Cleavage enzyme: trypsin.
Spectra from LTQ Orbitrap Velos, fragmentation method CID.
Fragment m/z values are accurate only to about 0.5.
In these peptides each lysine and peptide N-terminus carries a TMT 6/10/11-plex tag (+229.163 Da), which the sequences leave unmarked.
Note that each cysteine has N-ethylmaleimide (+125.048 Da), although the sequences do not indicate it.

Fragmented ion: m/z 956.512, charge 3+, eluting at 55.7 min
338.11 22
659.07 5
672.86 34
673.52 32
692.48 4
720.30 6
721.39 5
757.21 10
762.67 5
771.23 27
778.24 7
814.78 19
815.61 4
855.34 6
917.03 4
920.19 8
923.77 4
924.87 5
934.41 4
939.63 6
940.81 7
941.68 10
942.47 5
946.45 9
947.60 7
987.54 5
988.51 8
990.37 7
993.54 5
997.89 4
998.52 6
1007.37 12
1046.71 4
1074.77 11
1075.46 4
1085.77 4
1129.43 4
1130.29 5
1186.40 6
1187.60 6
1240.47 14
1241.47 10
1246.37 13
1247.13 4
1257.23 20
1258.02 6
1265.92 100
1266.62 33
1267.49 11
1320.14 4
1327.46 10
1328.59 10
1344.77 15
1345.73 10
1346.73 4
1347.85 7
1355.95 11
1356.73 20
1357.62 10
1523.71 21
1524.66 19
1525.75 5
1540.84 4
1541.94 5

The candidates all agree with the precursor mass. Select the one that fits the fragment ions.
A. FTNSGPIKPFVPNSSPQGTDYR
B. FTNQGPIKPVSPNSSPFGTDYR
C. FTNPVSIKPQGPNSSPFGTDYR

Best fit: B

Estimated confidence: 99%
Assigned peaks: 338.11 (y2), 672.86 (b8^2), 720.30 (b4), 771.23 (b10^2), 814.78 (b11^2), 855.34 (y7), 920.19 (b13^2), 987.54 (b7), 988.51 (y16-H2O^2), 1007.37 (b15^2), 1074.77 (y18^2), 1240.47 (y11), 1241.47 (y11 iso1), 1246.37 (y21^2), 1265.92 (b20^2), 1327.46 (y12), 1328.59 (y12 iso1), 1344.77 (b8), 1345.73 (b8 iso1), 1523.71 (y14), 1524.66 (y14 iso1), 1540.84 (b10)